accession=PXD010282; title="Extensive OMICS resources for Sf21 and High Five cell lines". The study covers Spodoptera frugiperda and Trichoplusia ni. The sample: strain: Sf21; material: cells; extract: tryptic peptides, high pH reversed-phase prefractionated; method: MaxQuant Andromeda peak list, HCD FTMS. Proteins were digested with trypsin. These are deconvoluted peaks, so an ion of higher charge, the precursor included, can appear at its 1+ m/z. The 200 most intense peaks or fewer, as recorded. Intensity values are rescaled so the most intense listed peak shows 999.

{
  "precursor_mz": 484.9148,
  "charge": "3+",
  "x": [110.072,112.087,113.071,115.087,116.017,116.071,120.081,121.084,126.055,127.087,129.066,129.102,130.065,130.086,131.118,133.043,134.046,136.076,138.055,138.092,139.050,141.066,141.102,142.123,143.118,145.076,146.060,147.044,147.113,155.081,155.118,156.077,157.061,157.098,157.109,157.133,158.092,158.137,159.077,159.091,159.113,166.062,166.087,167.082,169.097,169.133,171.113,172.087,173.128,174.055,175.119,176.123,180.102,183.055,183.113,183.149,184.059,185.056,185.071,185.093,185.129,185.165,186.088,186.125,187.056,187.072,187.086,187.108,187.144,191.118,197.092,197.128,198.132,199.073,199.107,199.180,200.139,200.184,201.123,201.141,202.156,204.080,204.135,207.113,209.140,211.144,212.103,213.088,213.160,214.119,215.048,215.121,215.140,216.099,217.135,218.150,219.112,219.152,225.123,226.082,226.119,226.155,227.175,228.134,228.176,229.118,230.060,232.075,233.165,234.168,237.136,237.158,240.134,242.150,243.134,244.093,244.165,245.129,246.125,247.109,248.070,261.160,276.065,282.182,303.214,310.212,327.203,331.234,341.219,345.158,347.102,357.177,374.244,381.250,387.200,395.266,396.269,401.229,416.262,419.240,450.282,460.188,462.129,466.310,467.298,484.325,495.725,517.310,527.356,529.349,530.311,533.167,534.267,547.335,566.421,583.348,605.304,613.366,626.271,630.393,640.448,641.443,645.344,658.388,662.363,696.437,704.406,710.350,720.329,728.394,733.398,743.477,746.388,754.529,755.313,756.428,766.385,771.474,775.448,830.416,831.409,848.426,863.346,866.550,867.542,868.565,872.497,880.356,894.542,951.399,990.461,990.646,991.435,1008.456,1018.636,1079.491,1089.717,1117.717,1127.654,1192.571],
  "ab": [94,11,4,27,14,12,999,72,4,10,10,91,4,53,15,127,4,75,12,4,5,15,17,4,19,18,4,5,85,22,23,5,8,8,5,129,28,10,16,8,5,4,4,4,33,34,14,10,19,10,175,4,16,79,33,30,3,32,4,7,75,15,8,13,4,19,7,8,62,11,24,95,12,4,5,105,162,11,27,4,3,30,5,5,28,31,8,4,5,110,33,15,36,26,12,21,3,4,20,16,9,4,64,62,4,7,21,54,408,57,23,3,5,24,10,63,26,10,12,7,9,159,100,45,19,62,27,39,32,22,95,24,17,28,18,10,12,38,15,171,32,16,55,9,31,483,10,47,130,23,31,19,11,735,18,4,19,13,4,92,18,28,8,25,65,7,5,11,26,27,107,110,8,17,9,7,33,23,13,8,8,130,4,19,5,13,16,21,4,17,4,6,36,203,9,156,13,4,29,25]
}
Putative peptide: FLLAC[Carbamidomethyl]DADPFRK
Confidence: 0.99
Formula: C66H101N17O18S | Theoretical neutral mass: 1451.7231 Da | Cleavages seen: 10 of 11 | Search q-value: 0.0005 | Measured neutral mass: 1451.723 Da | Stretches of unproven order: F1-L2
Fragment ions: 112.087 (immonium R-NH3) | 120.081 (immonium F) | 121.084 (immonium F M+1) | 129.102 (y1-H2O+) | 130.086 (y1-NH3+) | 133.043 (immonium C(cam)) | 134.046 (immonium C(cam) M+1) | 147.113 (y1+) | 157.133 (internal-LA-CO) | 158.137 (internal-LA-CO M+1) | 159.077 (internal-DA-CO) | 185.093 (internal-DP-CO) | 185.129 (internal-LA) | 187.072 (internal-DA) | 199.180 (internal-LL-CO) | 200.184 (internal-LL-CO M+1) | 204.080 (internal-AC[Carbamidomethyl]-CO) | 213.088 (internal-DP) | 217.135 (internal-PF-CO) | 227.175 (internal-LL) | 228.176 (internal-LL M+1) | 232.075 (internal-AC[Carbamidomethyl]) | 233.165 (a2+) | 234.168 (a2+ M+1) | 245.129 (internal-PF) | 248.070 (internal-C[Carbamidomethyl]D-CO) | 261.160 (b2+) | 276.065 (internal-C[Carbamidomethyl]D) | 303.214 (y2+) | 345.158 (internal-LAC[Carbamidomethyl]) | 347.102 (internal-AC[Carbamidomethyl]D) | 374.244 (b3+) | 401.229 (internal-PFR) | 450.282 (y3+) | 460.188 (internal-LAC[Carbamidomethyl]D) | 462.129 (internal-C[Carbamidomethyl]DAD) | 495.725 (y8-H2O++) | 530.311 (y4-NH3+) | 547.335 (y4+) | 662.363 (y5+) | 733.398 (y6+) | 830.416 (y7-H2O+) | 848.426 (y7+) | 991.435 (y8-NH3+) | 1008.456 (y8+) | 1079.491 (y9+) | 1192.571 (y10+)